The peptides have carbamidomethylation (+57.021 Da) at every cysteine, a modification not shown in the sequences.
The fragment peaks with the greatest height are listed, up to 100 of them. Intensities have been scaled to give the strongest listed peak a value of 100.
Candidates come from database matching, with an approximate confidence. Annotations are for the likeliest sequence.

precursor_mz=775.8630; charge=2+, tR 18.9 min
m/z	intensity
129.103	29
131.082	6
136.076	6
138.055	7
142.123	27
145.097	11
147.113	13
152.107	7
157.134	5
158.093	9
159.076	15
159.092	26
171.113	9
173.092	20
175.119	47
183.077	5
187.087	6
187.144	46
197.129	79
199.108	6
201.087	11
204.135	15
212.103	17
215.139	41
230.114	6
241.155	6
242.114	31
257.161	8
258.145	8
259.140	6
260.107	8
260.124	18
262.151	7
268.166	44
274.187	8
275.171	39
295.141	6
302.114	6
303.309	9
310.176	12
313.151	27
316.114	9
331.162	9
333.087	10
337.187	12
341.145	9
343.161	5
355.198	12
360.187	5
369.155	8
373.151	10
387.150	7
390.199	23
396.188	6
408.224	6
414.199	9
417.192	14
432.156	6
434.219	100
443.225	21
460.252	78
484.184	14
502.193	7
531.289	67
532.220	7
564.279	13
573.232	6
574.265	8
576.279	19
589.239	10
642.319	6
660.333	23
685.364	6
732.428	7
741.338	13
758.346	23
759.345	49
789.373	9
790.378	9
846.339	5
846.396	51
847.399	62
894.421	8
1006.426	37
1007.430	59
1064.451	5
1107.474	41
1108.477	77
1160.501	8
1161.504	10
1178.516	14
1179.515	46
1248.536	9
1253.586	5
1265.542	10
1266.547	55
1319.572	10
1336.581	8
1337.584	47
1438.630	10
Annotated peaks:
197.129	b2-H2O
460.252	y4
531.289	y5
846.396	y8
187.144	a2
268.166	b3-H2O
1107.474	y10
215.139	b2
1006.426	y9
242.114	internal-TAS-H2O
660.333	y6
443.225	y4-NH3
260.124	internal-TAS
212.103	internal-ASA-H2O
1178.516	y11
355.198	b4-H2O
1265.542	y12
1161.504	y11-H2O iso1
790.378	y7 iso1
331.162	internal-TASA
789.373	y7
316.114	internal-GEE
1336.581	y13
1160.501	y11-H2O
387.150	internal-GEEA
262.151	y2
230.114	internal-ASA
642.319	y6-H2O
Suggested sequence: ITASATCGEEAPTRS
Confidence in the match: confident, 99%
Mods: only the fixed ones
Calculated mass: 1549.7042 Da
Mass error: +4.6 ppm
Cleavages seen: 11 of 14
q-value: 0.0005
Species: Mus musculus
Precursor neutral mass: 1549.711 Da
Peptide ends: one end was not made by the enzyme

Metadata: Sampled organism(s): Mus musculus. Sample details: strain: C57BL/6J; material: isolated lung alveolar type 2 cells; genotype: wild type (WT/CreERT). Cleavage enzyme: trypsin. The peptide ions were fragmented by HCD; the mass spectrometer was Q Exactive HF.